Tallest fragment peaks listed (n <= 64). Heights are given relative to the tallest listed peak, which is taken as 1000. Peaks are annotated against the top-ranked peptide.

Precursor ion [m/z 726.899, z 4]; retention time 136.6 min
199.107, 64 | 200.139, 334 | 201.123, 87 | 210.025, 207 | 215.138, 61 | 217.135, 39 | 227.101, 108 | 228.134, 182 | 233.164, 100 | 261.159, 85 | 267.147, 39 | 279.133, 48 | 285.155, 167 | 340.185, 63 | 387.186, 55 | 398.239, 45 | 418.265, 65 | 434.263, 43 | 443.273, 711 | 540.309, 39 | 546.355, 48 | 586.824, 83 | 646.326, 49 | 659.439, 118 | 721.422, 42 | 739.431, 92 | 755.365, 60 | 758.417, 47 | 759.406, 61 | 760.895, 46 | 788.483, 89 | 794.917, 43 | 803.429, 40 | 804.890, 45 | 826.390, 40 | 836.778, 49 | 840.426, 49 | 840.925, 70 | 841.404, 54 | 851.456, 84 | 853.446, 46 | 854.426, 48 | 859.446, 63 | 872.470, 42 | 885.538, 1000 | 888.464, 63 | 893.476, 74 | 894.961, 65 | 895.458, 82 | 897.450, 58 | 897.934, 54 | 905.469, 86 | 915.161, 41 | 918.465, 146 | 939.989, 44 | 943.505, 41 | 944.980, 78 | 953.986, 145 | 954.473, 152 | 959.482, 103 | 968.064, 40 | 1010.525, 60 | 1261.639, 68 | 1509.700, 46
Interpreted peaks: 199.107 is internal PE-CO | 200.139 is a2 | 201.123 is y4-NH3++ | 227.101 is internal PE | 228.134 is b2 | 267.147 is b3-H2O | 285.155 is b3 | 340.185 is internal IPE | 387.186 is internal EEK | 398.239 is b4 | 418.265 is y4 | 434.263 is y8-H2O++ | 443.273 is y8++ | 546.355 is y5 | 659.439 is y6 | 758.417 is y14++ | 760.895 is b14++ | 788.483 is y7 | 853.446 is b24+++ | 885.538 is y8 | 918.465 is b17++ | 944.980 is b18-H2O++ | 953.986 is b18++ | 1010.525 is b19++ | 1261.639 is b12
Best hit: NLGIGKVSSFEEKMISDAIPELKASIK (confidence 99%)
Molecular formula: C129H218N32O41S; Monoisotopic mass: 2903.5678 Da; Backbone bonds with an ion: 14 of 26; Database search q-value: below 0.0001; Source protein: Malate dehydrogenase, mitochondrial (MDH2, P40926); Position in protein: 302-328

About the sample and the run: Species listed for the study: Homo sapiens and Mus musculus. The protein sample was treated with trypsin for digestion. Instrument of acquisition: Q Exactive.